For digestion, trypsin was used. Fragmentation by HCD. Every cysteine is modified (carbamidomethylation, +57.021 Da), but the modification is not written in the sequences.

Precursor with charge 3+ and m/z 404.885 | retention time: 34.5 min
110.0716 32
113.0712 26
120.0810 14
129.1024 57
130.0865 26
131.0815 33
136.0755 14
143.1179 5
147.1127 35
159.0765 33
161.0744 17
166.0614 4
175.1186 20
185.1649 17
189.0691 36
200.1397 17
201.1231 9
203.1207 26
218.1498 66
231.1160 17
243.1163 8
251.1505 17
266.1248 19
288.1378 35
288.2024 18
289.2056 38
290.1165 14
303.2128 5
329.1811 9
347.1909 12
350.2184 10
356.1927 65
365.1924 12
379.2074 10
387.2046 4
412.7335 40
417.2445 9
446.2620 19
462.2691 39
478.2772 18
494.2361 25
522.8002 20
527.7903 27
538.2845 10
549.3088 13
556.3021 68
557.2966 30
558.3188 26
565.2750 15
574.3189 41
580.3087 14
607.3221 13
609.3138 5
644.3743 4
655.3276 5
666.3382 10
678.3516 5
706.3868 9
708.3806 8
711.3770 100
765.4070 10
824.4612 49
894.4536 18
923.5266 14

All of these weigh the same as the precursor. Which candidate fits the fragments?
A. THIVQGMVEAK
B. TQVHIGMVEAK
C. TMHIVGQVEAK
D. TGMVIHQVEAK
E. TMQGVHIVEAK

D, sequence TGMVIHQVEAK. Matched b and y ions: 5 for A, 6 for B, 6 for C, 15 for D and 5 for E.

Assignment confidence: 99%
Peak identities:
H immonium: 110.0716
y1-H2O: 129.1024
y1-NH3: 130.0865
a2: 131.0815
y1: 147.1127
b2: 159.0765
int. GM-CO: 161.0744
int. GM: 189.0691
y2-H2O: 200.1397
y2-NH3: 201.1231
int. MV-CO: 203.1207
y2: 218.1498
int. MV: 231.1160
int. IH: 251.1505
int. HQ: 266.1248
int. GMV: 288.1378
b3: 290.1165
y3-H2O: 329.1811
y3: 347.1909
int. VIH: 350.2184
y6++: 356.1927
int. HQV: 365.1924
int. IHQ: 379.2074
y7++: 412.7335
y4: 446.2620
y8++: 462.2691
int. VIHQ: 478.2772
int. HQVE: 494.2361
y9++: 527.7903
y10++: 556.3021
y5-NH3: 557.2966
y5: 574.3189
y6: 711.3770
y7: 824.4612
y8: 923.5266